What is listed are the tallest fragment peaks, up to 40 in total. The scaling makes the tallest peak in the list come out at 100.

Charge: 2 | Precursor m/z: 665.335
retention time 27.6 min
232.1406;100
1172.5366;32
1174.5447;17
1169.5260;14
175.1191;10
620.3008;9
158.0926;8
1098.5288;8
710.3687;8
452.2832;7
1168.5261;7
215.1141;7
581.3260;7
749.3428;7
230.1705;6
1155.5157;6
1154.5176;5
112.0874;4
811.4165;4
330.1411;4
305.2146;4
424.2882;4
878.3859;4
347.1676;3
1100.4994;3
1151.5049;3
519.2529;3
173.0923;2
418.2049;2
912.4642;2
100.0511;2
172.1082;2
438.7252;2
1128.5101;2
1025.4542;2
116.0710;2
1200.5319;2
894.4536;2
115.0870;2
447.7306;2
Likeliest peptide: (tmtpro)-FEETTADGR (confidence 99%)
Modified residues: a TMTpro tag on the N-terminus
Molecular formula: C50[13C]7H89N13[15N]2O21
Cleavages seen: 8 of 8
From protein: Fatty acid-binding protein 5 (FABP5, Q01469)
Protein positions: 73-81
Measured neutral mass: 1328.655 Da
Order not shown by the fragments: none
Fragment ions: y2 232.1406, y1 175.1191, y6 620.3008, y1-NH3 158.0926, b7 1098.5288, b3 710.3687, b1 452.2832, y2-NH3 215.1141, b2 581.3260, y7 749.3428, imm R-NH3 112.0874, b4 811.4165, y3-NH3 330.1411, tag ion 305.2146, a1 424.2882, y8 878.3859, y3 347.1676, y5 519.2529, TA internal 173.0923, y4 418.2049, b5 912.4642, b5-H2O 894.4536

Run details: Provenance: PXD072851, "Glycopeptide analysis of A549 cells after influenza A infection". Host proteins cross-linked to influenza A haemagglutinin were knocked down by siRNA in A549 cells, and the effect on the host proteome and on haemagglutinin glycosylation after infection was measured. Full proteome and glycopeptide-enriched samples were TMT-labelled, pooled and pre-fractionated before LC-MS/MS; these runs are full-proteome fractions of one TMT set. Cells lysed in strong lysis buffer, trypsin digestion, TMT labelling, glycopeptide enrichment with phenylboronic acid beads (glyco proteome), off-line pre-fractionation, nano-LC-MS/MS on Orbitrap (Q Exactive Plus / Exploris 480). Experimental condition: organism: Homo sapiens; influenza A virus; strain: A549; material: cells; fraction: F13. The protease used was trypsin. The spectra were recorded with HCD fragmentation.